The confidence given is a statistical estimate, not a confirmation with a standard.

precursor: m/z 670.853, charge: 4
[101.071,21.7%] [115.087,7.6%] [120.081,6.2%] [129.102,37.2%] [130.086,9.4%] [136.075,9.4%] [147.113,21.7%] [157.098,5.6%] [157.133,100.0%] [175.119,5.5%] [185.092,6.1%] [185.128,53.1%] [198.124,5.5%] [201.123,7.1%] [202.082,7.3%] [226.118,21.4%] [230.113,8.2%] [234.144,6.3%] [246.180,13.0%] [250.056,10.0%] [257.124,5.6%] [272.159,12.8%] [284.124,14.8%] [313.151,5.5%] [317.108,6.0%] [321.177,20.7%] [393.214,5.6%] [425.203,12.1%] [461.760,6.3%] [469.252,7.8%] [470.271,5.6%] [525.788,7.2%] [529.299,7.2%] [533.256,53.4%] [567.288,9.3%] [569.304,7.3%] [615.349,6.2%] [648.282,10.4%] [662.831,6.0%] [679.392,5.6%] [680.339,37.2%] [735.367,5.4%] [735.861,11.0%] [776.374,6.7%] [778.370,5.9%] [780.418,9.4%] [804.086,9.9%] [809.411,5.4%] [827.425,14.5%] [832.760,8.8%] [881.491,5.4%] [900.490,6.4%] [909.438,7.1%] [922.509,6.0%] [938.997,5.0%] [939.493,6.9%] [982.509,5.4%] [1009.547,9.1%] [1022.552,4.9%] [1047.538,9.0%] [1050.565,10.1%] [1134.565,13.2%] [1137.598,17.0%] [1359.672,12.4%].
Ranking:
#1 ALSPQRPLTTQQPQSGTLKDPDSSK: 0.99
Explained intensity: 65%
Bond coverage: 12 of 24
Measured neutral mass: 2679.383 Da
Order not shown by the fragments: A1-L2, P4-L8, T9-Q12, P13-Q14, G16-L18, P21-D22
Fragment annotation:
[101.071,21.7%][imm. Q] [115.087,7.6%][unassigned] [120.081,6.2%][unassigned] [129.102,37.2%][y1-H2O] [130.086,9.4%][y1-NH3] [136.075,9.4%][unassigned] [147.113,21.7%][y1] [157.098,5.6%][SP-CO internal] [157.133,100.0%][a2] [175.119,5.5%][unassigned] [185.092,6.1%][SP internal] [185.128,53.1%][b2] [198.124,5.5%][PQ-CO internal] [201.123,7.1%][LS internal] [202.082,7.3%][unassigned] [226.118,21.4%][PQ internal] [230.113,8.2%][TQ internal] [234.144,6.3%][y2] [246.180,13.0%][unassigned] [250.056,10.0%][unassigned] [257.124,5.6%][QQ internal] [272.159,12.8%][b3] [284.124,14.8%][unassigned] [313.151,5.5%][SPQ internal] [317.108,6.0%][unassigned] [321.177,20.7%][y3] [393.214,5.6%][unassigned] [425.203,12.1%][unassigned] [461.760,6.3%][unassigned] [469.252,7.8%][SPQR internal] [470.271,5.6%][unassigned] [525.788,7.2%][unassigned] [529.299,7.2%][unassigned] [533.256,53.4%][y5] [567.288,9.3%][unassigned] [569.304,7.3%][unassigned] [615.349,6.2%][unassigned] [648.282,10.4%][y6] [662.831,6.0%][unassigned] [679.392,5.6%][unassigned] [680.339,37.2%][y13(2+)] [735.367,5.4%][y14-H2O(2+)] [735.861,11.0%][y14-NH3(2+)] [776.374,6.7%][y7] [778.370,5.9%][unassigned] [780.418,9.4%][unassigned] [804.086,9.9%][unassigned] [809.411,5.4%][unassigned] [827.425,14.5%][unassigned] [832.760,8.8%][y23(3+)] [881.491,5.4%][unassigned] [900.490,6.4%][unassigned] [909.438,7.1%][y17(2+)] [922.509,6.0%][unassigned] [938.997,5.0%][unassigned] [939.493,6.9%][unassigned] [982.509,5.4%][unassigned] [1009.547,9.1%][unassigned] [1022.552,4.9%][unassigned] [1047.538,9.0%][y10] [1050.565,10.1%][unassigned] [1134.565,13.2%][y11] [1137.598,17.0%][unassigned] [1359.672,12.4%][y13].

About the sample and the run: Organism(s): Homo sapiens. Recorded for this sample: run type: fraction series; material: post-mortem brain tissue; clinical group: dementia; fraction: ERLIC fraction 07. Precursors were fragmented using HCD.